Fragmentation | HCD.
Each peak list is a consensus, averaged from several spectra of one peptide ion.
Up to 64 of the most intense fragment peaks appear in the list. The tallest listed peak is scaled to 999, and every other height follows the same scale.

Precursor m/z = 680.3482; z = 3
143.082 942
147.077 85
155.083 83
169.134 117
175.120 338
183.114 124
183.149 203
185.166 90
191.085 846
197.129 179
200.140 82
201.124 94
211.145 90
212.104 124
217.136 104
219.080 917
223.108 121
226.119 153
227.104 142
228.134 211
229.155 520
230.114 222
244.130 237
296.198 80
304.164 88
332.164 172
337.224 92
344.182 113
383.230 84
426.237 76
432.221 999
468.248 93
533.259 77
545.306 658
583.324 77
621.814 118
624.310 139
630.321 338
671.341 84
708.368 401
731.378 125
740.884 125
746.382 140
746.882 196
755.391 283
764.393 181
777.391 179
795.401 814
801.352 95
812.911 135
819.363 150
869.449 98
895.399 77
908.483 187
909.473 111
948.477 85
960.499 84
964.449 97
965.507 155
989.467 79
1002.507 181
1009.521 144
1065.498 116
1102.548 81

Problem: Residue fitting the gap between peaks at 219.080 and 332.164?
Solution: The residue mass of leucine or isoleucine (L/I) is 113.084, which matches the gap of 113.084.

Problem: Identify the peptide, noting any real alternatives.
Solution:
- SMLN[Methylthio]PGSALLTLSYLGAER - 99%

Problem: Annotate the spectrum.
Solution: 175.12 = y(1) | 304.16 = y(2) | 432.22 = y(4) | 545.31 = y(5) | 708.37 = y(6) | 795.40 = y(7) | 908.48 = y(8) | 219.08 = b(2) | 332.16 = b(3) | 777.39 = y(7)-H2O | 191.09 = a(2) | 155.08 = int PG | 183.11 = int LS-H2O | 201.12 = int LS | 426.24 = int PGSAL | 909.47 = y(8)+i

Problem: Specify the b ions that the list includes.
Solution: b2 and b3.

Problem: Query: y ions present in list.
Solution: y1, y2, y4, y5, y6, y7 and y8.

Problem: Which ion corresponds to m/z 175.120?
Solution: Ion: y(1). m/z: 175.120. Corresponds to the last residue (R), charge 1+.

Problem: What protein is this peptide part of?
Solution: Enoyl-[acyl-carrier-protein] reductase [NADH] FabI (fabI, P0AEK4), residues 133 to 151.